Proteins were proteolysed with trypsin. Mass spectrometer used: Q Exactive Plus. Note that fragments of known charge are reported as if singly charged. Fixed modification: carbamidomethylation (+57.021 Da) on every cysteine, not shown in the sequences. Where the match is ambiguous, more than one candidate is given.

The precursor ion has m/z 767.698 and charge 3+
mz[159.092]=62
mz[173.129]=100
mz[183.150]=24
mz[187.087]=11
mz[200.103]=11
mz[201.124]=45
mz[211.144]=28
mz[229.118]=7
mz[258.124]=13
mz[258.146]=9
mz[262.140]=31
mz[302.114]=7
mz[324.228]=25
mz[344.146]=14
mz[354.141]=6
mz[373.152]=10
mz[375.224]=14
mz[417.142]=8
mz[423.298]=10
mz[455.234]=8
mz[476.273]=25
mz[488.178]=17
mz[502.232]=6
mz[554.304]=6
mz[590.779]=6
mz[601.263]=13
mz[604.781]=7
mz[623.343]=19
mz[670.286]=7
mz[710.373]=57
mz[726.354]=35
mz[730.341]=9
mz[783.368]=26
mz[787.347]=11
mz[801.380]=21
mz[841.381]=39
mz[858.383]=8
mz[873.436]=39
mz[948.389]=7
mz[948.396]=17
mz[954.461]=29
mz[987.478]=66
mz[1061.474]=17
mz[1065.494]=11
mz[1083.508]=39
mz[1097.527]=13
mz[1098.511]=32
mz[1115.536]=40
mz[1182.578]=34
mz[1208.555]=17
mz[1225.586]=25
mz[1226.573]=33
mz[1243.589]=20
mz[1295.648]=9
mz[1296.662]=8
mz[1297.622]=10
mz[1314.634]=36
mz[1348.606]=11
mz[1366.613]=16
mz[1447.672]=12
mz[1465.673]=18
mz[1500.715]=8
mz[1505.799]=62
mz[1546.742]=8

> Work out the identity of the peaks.
y2 +DK 262.14
y3 +I 375.22
y4 +T 476.27
y5 +F 623.34
y6 +S 710.37
y7 +Y 873.44
y8 +N 987.48
y9 +Q 1115.54
y10 +Q 1243.59
y12 +WA 1500.72
b2 +TV 201.12
b6 730.34
b7 +A 801.38
y9-H2O 1097.53
y9-NH3 1098.51
y10-H2O 1225.59
y10-NH3 1226.57
b7-H2O 783.37
a2 173.13
AQ internal 200.10
LD internal 229.12
WA internal 258.12
DW internal 302.11
LDD internal 344.15
DWA internal 373.15
DDW internal 417.14
DDWA internal 488.18
imm. W 159.09

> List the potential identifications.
{"TVLDDWAWAQQNYSFTIDK": 0.99}